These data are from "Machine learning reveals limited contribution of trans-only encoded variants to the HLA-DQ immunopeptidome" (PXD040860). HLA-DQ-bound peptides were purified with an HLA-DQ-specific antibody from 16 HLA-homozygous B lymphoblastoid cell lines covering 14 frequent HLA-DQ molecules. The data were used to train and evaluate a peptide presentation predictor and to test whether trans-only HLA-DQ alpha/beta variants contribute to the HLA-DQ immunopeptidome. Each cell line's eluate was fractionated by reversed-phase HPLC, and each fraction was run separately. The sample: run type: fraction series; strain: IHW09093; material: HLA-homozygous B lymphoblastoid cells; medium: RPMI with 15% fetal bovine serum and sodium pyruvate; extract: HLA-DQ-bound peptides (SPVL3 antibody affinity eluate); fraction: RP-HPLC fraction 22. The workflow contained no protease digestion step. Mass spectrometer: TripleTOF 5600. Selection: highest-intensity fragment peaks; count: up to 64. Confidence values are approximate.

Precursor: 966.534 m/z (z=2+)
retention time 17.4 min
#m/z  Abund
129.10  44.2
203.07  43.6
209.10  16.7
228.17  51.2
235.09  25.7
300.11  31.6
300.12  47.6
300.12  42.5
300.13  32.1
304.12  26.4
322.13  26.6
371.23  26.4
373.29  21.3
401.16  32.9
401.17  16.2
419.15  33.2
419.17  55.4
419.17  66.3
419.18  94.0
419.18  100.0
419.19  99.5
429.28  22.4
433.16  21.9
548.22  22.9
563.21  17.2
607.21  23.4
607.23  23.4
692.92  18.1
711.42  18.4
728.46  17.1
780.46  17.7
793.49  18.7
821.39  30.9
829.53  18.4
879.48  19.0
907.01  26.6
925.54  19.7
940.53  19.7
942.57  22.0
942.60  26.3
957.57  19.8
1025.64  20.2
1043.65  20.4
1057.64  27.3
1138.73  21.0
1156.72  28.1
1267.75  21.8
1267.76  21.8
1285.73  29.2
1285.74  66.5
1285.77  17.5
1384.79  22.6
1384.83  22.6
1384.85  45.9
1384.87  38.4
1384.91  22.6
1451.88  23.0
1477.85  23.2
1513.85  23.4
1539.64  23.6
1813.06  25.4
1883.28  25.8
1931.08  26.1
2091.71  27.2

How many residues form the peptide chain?
It has 18 residues.

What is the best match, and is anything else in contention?
VKTLTGKTITLEVEPSDT (very strong)

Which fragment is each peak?
y2 235.09
y3 322.13
y4 419.18
y5 548.22
b2 228.17
b7 728.46
b8 829.53
b9 942.60
b10 1043.65
b11 1156.72
b12 1285.77
b13 1384.85
b13^2+ 692.92
b14 1513.85
b17 1813.06
b17^2+ 907.01
y3-H2O 304.12
y4-H2O 401.16
b7-NH3 711.42
b9-NH3 925.54
b10-H2O 1025.64
b11-H2O 1138.73
b12-H2O 1267.76
int. PSD 300.12
int. TITL 429.28

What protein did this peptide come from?
Ubiquitin-ribosomal protein eL40 fusion protein (UBA52, P62987), residues 5 to 22 (shared; other genes: 3).

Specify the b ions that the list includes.
b2, b7, b8, b9, b10, b11, b12, b13, b14 and b17.